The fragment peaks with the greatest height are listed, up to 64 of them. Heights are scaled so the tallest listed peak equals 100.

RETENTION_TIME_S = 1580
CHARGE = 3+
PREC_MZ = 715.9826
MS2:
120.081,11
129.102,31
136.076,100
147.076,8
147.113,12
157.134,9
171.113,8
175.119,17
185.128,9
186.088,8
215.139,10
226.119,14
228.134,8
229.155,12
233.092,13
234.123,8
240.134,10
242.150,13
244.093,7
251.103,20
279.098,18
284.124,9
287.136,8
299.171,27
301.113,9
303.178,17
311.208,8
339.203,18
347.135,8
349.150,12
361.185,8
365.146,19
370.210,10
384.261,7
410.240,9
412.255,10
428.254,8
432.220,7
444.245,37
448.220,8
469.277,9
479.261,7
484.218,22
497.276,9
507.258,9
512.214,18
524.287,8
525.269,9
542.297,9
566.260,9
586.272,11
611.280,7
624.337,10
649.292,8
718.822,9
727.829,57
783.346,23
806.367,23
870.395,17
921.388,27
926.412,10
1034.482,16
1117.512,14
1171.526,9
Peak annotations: 175.119 y1 +R | 303.178 y2 +Q | 432.220 y3 +E | 806.367 y7 | 921.388 y8 +D | 1034.482 y9 +L | 1171.526 y10 +H | 586.272 y10(2+) | 727.829 y13(2+) +PAD | 870.395 y16(2+) +GVE | 279.098 b2 +YD | 718.822 y13-18(2+) | 783.346 y14-18(2+) | 251.103 a2 | 284.124 int. PAD | 301.113 int. DQG | 649.292 int. PADHLD | 136.076 immonium Y
Assignment: YDQGVEPADHLDGSTEEQR (0.99)
Modifications: none | Molecular formula: C88H132N26O37 | Monoisotopic mass: 2144.9247 Da | Matched intensity: 42% | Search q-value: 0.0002 | Precursor neutral mass: 2144.926 Da

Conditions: The sample comes from Mus musculus. Kidney mitochondrial membranes (20 µg) digested with trypsin in 0.5% deoxycholate for 48 h; deoxycholate removed by ethyl acetate extraction; nano C18 reverse-phase LC, 84 min gradient; Q Exactive Plus, HCD top-10 DDA, label-free. Recorded for this sample: material: kidney mitochondrial membranes; genotype: wild type; health: healthy; time: age 4-5 weeks. The protease here was trypsin. MS/MS fragmentation: HCD.